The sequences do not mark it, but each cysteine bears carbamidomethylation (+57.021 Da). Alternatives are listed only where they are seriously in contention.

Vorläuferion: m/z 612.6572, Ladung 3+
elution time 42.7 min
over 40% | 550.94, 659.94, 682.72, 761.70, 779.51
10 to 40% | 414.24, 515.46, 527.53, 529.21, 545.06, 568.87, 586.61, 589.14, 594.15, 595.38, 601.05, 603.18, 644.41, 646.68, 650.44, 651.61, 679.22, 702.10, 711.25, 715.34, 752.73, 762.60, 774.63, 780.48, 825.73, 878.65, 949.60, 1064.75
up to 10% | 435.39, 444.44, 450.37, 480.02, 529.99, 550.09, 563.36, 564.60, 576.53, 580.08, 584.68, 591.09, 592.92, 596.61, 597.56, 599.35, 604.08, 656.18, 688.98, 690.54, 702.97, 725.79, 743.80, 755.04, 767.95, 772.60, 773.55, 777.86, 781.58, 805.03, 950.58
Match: AN(+0.98)KTEVKDAVESIFGVK (high, 85%)
Mods: deamidation on N2
Chemical formula: C81H134N20O28
Error: -9.7 ppm
Bond coverage: 12 of 16
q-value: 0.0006
Protein match: Large ribosomal subunit protein uL23 (rplW, P42924)
Position in protein: 34-50
Species: Bacillus subtilis
Measured neutral mass: 1834.950 Da
Residues the ladder does not order: A1-N2, F14-K17
Ions assigned:
y4: 450.37
y5: 563.36
y6: 650.44
y7: 779.51
y8: 878.65
y9: 949.60
y10: 1064.75
y12++: 646.68
y13++: 711.25
y14++: 761.70
y15++: 825.73
y15+++: 550.94
b6: 644.41
b7: 772.60
b8++: 444.44
b9++: 480.02
b11++: 594.15
b8-H2O++: 435.39
b7 M+1: 773.55
y7 M+1: 780.48
y9 M+1: 950.58

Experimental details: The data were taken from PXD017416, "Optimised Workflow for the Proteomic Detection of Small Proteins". Organism(s): Bacillus subtilis subsp. subtilis str. 168. The digesting enzyme was trypsin. The fragmentation method was CID. Expect fragment mass errors of up to 0.5 m/z.